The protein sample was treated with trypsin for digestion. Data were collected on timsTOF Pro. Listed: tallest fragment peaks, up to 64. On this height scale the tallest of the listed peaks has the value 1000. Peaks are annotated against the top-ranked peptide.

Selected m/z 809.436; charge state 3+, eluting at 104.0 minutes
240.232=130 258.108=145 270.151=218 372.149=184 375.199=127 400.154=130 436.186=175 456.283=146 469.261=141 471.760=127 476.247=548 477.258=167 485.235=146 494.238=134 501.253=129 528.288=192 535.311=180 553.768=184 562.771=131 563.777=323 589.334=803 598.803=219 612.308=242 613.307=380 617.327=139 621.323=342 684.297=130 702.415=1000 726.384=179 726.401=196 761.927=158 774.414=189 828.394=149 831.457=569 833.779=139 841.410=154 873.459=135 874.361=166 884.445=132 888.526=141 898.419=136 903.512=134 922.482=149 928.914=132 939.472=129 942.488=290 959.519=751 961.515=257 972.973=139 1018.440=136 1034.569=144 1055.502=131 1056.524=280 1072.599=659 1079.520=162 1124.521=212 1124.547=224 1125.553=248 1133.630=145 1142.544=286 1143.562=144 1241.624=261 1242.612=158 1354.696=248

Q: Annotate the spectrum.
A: y5 (589.334), y6 +I (702.415), y7 +E (831.457), y8 +Q (959.519), y9 +L (1072.599), b3 +NLF (375.199), b4 +T (476.247), b5 +H (613.307), b6 +L (726.401), b7 +D (841.410), b9 +DV (1055.502), b10 +S (1142.544), b11 +V (1241.624), b11^2 (621.323), b12 +L (1354.696), y8-17 (942.488), y9-17^2 (528.288), b10-18 (1124.547), b10-18^2 (562.771), b11-18^2 (612.308), internal QE (258.108), b10-18 iso1 (1125.553)

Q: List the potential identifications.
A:
  NLFTHLDDVSVLLQEIITEAR: 0.99

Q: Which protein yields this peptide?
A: cGMP-dependent 3',5'-cyclic phosphodiesterase (PDE2A, O00408), residues 402 to 422.

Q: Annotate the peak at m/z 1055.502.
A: mz=1055.502; ion=b9; description=the first 9 residues (NLFTHLDDV), charge 1+

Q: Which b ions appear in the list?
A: b3, b4, b5, b6, b7, b9, b10, b11 and b12.

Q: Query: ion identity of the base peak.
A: m/z 702.415 represents y6, namely the last 6 residues (IITEAR), charge 1+.